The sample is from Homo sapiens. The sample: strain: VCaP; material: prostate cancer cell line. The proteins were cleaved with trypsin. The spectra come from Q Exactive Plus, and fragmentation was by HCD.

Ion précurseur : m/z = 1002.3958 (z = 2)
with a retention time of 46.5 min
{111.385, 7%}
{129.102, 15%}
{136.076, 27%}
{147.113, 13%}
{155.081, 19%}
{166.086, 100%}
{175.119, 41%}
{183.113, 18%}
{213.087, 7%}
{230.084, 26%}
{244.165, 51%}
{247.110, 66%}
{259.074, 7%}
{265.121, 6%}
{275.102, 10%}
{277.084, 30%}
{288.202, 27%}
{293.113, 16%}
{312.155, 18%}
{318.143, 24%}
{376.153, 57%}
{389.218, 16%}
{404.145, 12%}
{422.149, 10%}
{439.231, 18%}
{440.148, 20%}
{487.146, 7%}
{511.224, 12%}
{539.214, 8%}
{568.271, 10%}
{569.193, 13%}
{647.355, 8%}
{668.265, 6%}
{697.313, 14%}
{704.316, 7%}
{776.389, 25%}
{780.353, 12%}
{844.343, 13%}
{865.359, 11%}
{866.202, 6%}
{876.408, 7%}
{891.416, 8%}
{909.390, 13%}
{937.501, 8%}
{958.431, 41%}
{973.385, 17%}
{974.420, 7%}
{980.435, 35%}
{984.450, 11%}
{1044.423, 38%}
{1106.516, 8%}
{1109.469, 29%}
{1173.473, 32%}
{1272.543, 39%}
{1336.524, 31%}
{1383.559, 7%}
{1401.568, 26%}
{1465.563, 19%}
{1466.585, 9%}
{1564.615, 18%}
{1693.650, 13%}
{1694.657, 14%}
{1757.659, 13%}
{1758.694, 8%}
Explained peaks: 136.076 imm Y, 175.119 y1, 183.113 b2-CH4SO, 247.110 b2, 312.155 b3-CH4SO, 376.153 b3, 439.231 y3, 440.148 int M(ox)EY, 511.224 a4, 539.214 b4, 568.271 y4, 569.193 int M(ox)EYE, 668.265 b5, 697.313 y5, 780.353 y6-CH4SO, 844.343 y6, 909.390 y7-CH4SO, 973.385 y7, 980.435 y8-CH4SO, 1044.423 y8, 1109.469 y9-CH4SO, 1173.473 y9, 1336.524 y10, 1401.568 y11-CH4SO, 1465.563 y11, 1757.659 y13
Candidate: VM(ox)EYEYEAEM(ox)EETYR
Reliability: 0.99
PTMs: oxidation on M2 and oxidation on M10
Calculated mass: 2002.7812 Da
Precursor mass error: -2.1 ppm
Explained intensity: 48%
Bond coverage: 12 of 14
Protein: YLP motif-containing protein 1 (YLPM1, P49750)
Residues: 1896-1910
Protein's organism: Homo sapiens
Observed mass: 2002.777 Da
Order taken from the database: V1-M2, T13-Y14